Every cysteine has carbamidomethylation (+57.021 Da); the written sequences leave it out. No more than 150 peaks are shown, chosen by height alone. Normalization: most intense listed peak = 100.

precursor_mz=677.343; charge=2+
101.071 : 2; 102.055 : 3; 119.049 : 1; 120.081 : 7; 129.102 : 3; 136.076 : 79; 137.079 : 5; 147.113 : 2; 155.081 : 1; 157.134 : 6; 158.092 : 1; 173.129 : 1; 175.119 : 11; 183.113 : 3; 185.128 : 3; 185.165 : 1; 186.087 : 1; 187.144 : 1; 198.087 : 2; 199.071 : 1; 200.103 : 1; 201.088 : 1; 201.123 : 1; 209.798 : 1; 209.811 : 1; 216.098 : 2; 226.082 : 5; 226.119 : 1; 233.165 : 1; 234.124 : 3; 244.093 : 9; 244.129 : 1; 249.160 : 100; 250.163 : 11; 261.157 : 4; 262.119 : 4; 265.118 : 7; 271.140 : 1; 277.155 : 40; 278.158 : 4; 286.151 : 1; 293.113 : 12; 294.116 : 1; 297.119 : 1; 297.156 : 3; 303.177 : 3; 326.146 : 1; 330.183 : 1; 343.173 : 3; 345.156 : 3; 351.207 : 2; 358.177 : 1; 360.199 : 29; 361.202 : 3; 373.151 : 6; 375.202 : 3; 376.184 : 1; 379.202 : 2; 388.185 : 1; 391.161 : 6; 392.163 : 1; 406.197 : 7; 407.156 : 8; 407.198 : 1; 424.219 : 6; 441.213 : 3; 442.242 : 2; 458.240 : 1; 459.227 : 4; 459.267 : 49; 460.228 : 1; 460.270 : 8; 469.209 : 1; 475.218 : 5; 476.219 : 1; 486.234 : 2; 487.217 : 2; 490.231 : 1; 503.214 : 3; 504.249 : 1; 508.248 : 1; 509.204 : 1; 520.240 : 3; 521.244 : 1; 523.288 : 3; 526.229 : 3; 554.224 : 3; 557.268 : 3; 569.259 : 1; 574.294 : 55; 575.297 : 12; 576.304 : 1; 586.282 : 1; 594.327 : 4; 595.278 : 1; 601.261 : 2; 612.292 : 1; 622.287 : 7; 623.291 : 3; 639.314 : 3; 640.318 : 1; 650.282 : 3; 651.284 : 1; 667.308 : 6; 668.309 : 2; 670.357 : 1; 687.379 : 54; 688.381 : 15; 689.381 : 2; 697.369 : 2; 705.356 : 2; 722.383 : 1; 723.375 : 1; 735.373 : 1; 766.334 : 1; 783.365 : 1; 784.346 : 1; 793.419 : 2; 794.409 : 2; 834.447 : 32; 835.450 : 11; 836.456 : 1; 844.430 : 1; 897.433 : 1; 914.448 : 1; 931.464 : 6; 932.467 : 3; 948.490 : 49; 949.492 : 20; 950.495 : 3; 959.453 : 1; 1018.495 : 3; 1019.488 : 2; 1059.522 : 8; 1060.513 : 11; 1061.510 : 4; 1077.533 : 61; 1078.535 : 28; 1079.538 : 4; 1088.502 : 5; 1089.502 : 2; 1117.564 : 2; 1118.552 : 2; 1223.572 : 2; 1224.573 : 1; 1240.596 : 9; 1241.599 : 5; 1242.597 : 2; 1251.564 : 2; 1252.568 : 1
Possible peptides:
1. LYENFIDVGQR | 0.99
Molecular formula: C61H92N16O19 | Monoisotopic mass: 1352.6725 Da | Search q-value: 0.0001 | Protein: Sll1033 protein (sll1033, P72756) | Position in protein: 82-92 | Taxon: Synechocystis sp. | Order not shown by the fragments: none
Assigned peaks: Q immonium at 101.07, E immonium at 102.06, F immonium at 120.08, Y immonium at 136.08, Y immonium iso1 at 137.08, y1-NH3 at 158.09, y1 at 175.12, GQ internal at 186.09, EN-CO internal at 216.10, EN-H2O internal at 226.08, NF-CO internal at 234.12, EN internal at 244.09, a2 at 249.16, a2 iso1 at 250.16, NF internal at 262.12, YE-CO internal at 265.12, b2 at 277.16, b2 iso1 at 278.16, y2-NH3 at 286.15, YE internal at 293.11, YE internal iso1 at 294.12, y2 at 303.18, y3-NH3 at 343.17, y3 at 360.20, y3 iso1 at 361.20, ENF-H2O internal at 373.15, NFI internal at 375.20, FID internal at 376.18, b3-H2O at 388.19, ENF internal at 391.16, ENF internal iso1 at 392.16, b3 at 406.20, YEN internal at 407.16, b3 iso1 at 407.20, y4-NH3 at 442.24, y4 at 459.27, y4 iso1 at 460.27, NFID internal at 490.23, b4-NH3 at 503.21, ENFI internal at 504.25, b4 at 520.24, b4 iso1 at 521.24, YENF internal at 554.22, y5-NH3 at 557.27, y5 at 574.29, y5 iso1 at 575.30, y5 iso2 at 576.30, y10-NH3++ at 612.29, a5 at 639.31, a5 iso1 at 640.32, b5-NH3 at 650.28, b5-NH3 iso1 at 651.28, b5 at 667.31, b5 iso1 at 668.31, y6-NH3 at 670.36, y6 at 687.38, y6 iso1 at 688.38, y6 iso2 at 689.38, y7 at 834.45, y7 iso1 at 835.45, y7 iso2 at 836.46, y8-NH3 at 931.46, y8-NH3 iso1 at 932.47, y8 at 948.49, y8 iso1 at 949.49, y8 iso2 at 950.50, y9-H2O at 1059.52, y9-NH3 at 1060.51, y9-NH3 iso1 at 1061.51, y9 at 1077.53, y9 iso1 at 1078.54, y9 iso2 at 1079.54, y10-NH3 at 1223.57, y10-NH3 iso1 at 1224.57, y10 at 1240.60, y10 iso1 at 1241.60, y10 iso2 at 1242.60

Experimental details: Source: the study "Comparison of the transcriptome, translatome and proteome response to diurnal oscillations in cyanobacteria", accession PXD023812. The sample material stems from Synechocystis sp. PCC 6803 substr. GT-I. Protein cleavage by trypsin. The measurements used Q Exactive HF as the mass spectrometer and HCD for fragmentation.